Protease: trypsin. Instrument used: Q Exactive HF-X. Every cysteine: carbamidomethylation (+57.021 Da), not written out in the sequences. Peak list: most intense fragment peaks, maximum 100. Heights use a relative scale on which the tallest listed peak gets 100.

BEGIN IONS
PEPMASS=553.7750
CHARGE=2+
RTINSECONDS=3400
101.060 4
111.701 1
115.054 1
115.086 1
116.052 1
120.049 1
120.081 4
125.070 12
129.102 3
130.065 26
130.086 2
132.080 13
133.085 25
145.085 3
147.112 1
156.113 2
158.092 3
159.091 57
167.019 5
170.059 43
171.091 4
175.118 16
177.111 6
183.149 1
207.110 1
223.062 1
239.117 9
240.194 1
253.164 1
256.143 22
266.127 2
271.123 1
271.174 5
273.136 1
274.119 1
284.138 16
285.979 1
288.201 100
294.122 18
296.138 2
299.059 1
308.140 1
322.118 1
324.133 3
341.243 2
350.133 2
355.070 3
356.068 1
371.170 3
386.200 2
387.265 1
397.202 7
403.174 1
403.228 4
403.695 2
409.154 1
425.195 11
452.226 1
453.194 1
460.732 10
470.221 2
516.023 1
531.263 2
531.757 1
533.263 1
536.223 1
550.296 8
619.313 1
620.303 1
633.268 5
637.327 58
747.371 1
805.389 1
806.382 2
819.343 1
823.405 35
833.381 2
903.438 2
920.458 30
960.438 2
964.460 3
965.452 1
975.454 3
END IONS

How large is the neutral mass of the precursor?
The m/z less the proton mass (1.00728), all multiplied by 2, is 1105.535 Da.

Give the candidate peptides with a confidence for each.
WPWSFDLR
Match confidence: very strong, 99%
Competing matches: none found

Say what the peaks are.
mz,ion
288.201,y2
637.327,y5
159.091,Imm-W
823.405,y6
920.458,y7
256.143,a2
175.118,y1
284.138,b2
460.732,y7²⁺
550.296,y4
271.174,y2-NH3
633.268,internal PWSFD
120.081,Imm-F
403.228,y3
158.092,y1-NH3
371.170,internal PWS
470.221,b3
350.133,internal SFD
903.438,y7-NH3
806.382,y6-NH3
386.200,y3-NH3
266.127,b2-H2O
403.695,y6-NH3²⁺
805.389,y6-H2O
619.313,y5-H2O
620.303,y5-NH3
819.343,b6
274.119,internal WS

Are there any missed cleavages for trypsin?
No, none.

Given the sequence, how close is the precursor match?
Since the calculated m/z is 553.7745, the error works out to +0.8 ppm.